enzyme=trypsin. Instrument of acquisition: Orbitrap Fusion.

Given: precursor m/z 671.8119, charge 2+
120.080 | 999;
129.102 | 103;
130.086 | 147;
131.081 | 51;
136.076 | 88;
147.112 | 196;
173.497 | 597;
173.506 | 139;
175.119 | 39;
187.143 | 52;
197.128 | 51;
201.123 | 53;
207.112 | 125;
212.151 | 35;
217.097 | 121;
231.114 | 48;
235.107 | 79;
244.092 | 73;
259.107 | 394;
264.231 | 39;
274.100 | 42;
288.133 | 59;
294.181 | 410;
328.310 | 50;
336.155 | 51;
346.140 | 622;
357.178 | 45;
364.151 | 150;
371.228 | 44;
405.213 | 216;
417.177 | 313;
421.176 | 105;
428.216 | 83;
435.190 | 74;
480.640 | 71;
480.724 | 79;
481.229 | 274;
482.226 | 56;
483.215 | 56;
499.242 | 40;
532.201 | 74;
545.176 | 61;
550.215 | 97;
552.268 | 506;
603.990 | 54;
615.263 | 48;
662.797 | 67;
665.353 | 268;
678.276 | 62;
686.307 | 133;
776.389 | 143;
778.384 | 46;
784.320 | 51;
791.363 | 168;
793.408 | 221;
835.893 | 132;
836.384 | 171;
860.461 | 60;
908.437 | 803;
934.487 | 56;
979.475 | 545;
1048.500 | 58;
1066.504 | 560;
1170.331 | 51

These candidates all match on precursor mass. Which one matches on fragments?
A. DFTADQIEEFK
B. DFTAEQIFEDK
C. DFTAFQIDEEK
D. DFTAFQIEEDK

Which one? A, DFTADQIEEFK. Matching b and y ions: 12 for A, 5 for B, 5 for C and 5 for D.

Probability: 99%
Explained peaks: F immonium (120.080); y1-H2O (129.102); y1-NH3 (130.086); y1 (147.112); a2 (235.107); DQ internal (244.092); y2 (294.181); a3 (336.155); b3-H2O (346.140); DQI internal (357.178); b3 (364.151); y3-H2O (405.213); b4-H2O (417.177); ADQI internal (428.216); b4 (435.190); b5-H2O (532.201); b5 (550.215); y4 (552.268); y5 (665.353); b6 (678.276); y6-NH3 (776.389); b7 (791.363); y6 (793.408); y7 (908.437); y8 (979.475)